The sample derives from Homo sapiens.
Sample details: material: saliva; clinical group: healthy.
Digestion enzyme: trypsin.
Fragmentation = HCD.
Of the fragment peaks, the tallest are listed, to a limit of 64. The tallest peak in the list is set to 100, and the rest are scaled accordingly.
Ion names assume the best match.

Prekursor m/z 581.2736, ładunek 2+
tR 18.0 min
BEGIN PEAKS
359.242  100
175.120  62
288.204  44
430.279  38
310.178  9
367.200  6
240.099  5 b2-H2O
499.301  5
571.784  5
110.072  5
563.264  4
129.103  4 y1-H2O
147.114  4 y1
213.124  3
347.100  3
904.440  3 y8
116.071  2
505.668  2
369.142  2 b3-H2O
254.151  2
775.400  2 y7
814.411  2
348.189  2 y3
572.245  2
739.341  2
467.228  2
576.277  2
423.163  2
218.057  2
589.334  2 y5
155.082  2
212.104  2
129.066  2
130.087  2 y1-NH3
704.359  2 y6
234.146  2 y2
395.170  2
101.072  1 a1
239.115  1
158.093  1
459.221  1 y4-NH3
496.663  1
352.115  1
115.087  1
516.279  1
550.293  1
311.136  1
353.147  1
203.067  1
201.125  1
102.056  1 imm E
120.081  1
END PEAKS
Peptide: QQ[Deamidated]EADIQNSK
Confidence in the match: 65%
Lower-ranked matches: Q[Deamidated]QEADIQNSK 10%; QQEADIQNSK at M+1 10%
Taxon: Homo sapiens
Observed mass: 1160.533 Da